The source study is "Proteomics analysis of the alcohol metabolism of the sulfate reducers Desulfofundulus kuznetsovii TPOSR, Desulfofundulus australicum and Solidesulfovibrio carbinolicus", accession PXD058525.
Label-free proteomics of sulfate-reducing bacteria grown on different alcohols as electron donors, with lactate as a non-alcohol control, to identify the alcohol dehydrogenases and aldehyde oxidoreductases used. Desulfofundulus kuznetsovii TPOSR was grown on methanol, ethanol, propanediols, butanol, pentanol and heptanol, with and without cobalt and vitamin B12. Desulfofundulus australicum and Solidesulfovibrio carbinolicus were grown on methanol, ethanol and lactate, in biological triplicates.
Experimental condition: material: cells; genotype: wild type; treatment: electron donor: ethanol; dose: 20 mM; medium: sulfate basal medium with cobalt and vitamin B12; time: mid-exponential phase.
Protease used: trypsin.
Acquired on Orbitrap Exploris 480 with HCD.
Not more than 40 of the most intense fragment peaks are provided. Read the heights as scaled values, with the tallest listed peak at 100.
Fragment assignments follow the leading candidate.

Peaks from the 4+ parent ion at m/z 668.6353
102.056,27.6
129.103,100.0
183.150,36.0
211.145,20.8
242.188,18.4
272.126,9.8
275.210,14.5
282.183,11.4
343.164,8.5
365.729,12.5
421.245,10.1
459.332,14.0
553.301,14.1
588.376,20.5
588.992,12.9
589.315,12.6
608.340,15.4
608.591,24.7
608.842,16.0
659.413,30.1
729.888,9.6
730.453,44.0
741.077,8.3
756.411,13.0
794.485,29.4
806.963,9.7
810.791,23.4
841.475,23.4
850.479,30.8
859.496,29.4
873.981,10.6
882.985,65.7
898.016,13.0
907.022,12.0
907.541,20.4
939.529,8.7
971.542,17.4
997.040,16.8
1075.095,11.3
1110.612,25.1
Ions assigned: 102.056 is imm E, 129.103 is y1-H2O, 183.150 is int LP-CO, 211.145 is int LP, 242.188 is b2, 272.126 is int GVD, 275.210 is y2, 282.183 is b6-NH3++, 343.164 is int AGVD, 365.729 is y7++, 421.245 is y8-H2O++, 459.332 is y4, 553.301 is int PIAGVD, 588.376 is y5, 588.992 is y17+++, 608.340 is y24++++, 608.591 is y24++++ M+1, 608.842 is y24++++ M+2, 659.413 is y6, 730.453 is y7, 756.411 is y14++, 794.485 is b8, 806.963 is b16++, 810.791 is y24+++, 850.479 is b17++, 859.496 is y8, 873.981 is y17-H2O++, 882.985 is y17++, 898.016 is b18-H2O++, 907.022 is b18++, 939.529 is y18++, 971.542 is b19++, 997.040 is y19++, 1075.095 is y21++, 1110.612 is y22++
Call: KLPIAGVDLPGVHTVDSLEAAEAIKK (near certain)
Molecular formula: C120H203N31O37 | Calculated mass: 2670.4956 Da | Error: +6.2 ppm | Order taken from the database: K1-L2, P3-I4, G6-V7, P10-V12, H13-D16, A23-I24